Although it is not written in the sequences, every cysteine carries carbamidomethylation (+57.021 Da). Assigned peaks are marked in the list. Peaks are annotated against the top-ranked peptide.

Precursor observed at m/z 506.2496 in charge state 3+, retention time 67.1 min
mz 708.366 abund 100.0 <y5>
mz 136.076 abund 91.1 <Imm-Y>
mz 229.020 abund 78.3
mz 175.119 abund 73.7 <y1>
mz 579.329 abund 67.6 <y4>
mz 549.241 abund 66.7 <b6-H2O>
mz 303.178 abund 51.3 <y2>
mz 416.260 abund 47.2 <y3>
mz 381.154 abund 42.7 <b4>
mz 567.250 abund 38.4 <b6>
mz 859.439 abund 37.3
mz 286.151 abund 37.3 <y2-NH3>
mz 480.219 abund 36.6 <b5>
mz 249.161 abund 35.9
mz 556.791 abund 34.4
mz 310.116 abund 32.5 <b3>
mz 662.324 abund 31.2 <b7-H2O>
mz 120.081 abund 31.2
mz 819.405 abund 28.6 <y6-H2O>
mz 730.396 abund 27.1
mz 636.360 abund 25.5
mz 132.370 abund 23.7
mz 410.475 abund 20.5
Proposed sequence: DGHAVSIEEYLQR
Estimated confidence: confident, 99%
Mods: none | Chemical formula: C65H101N19O23 | Theoretical neutral mass: 1515.7318 Da | Mass error: -3.2 ppm | Intensity explained: 70% | Bonds covered: 9 of 12 | Protein match: Zinc finger E-box-binding homeobox 2 (ZEB2, O60315) | Location: 157-169 | Species: Homo sapiens

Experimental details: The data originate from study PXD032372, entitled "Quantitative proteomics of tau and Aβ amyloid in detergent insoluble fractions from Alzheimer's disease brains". Sampled organism(s): Homo sapiens. Conditions of this sample: material: frontal cortex; clinical group: Alzheimer's disease. Peptides were produced with trypsin as the protease. Note that the data were acquired on Orbitrap Eclipse with HCD fragmentation.